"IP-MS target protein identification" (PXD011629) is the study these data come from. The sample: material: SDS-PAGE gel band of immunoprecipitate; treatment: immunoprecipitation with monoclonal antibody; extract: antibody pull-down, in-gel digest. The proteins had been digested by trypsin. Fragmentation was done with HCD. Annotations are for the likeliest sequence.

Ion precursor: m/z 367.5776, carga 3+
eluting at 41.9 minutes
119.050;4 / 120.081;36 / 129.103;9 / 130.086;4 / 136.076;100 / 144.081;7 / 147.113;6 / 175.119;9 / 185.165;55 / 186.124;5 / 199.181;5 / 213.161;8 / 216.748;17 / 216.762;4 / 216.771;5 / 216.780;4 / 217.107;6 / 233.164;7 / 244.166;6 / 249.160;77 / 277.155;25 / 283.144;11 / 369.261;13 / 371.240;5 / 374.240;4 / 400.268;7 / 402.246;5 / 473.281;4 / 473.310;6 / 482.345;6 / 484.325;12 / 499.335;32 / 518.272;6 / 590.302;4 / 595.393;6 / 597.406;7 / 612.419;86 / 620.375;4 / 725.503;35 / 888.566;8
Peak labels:
- y1-H2O, 129.103
- y1-NH3, 130.086
- Imm-Y, 136.076
- y1, 147.113
- a2, 185.165
- b2, 213.161
- y2, 244.166
- internal-IY-CO, 249.160
- internal-IY, 277.155
- internal-LVR, 369.261
- y3, 400.268
- internal-ILVR, 482.345
- y4, 499.335
- y5-NH3, 595.393
- y5, 612.419
- y6, 725.503
- y7, 888.566
Possible peptides:
* VIYILVRPK 0.99
Mods: none | Formula: C54H93N13O11 | Error: -0.7 ppm | Explained intensity: 73% | Source protein: Fatty acyl-CoA reductase 2 (FAR2, Q96K12) | Residues: 39-47 | Measured neutral mass: 1099.711 Da | Residues whose order the peaks leave open: V1-I2